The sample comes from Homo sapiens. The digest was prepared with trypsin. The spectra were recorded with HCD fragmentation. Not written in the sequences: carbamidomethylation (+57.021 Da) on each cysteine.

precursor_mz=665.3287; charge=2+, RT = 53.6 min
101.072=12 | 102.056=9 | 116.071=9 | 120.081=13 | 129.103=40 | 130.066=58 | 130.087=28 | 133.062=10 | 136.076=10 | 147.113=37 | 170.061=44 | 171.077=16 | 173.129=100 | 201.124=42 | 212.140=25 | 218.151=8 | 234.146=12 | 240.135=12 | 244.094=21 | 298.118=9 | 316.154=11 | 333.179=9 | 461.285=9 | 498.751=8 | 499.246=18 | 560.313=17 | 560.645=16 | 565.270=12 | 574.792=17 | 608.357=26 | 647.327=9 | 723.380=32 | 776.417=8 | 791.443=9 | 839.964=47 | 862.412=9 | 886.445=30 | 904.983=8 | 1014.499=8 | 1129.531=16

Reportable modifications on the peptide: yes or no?
Nope.

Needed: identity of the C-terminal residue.
K, lysine.

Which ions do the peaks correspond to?
Q immonium (101.072), F immonium (120.081), y1-H2O (129.103), y1-NH3 (130.087), Y immonium (136.076), y1 (147.113), a2 (173.129), b2 (201.124), y2 (218.151), internal DQ (244.094), b3 (316.154), y4 (461.285), y8-H2O++ (498.751), y8-NH3++ (499.246), y9++ (565.270), y5 (608.357), y6 (723.380), y7 (886.445), y8 (1014.499), y9 (1129.531)

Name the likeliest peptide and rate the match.
1. SLDQYDFSRAK [99%]

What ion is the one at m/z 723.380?
The annotation at m/z 723.380 is y6, which stands for the last 6 residues (DFSRAK), charge 1+.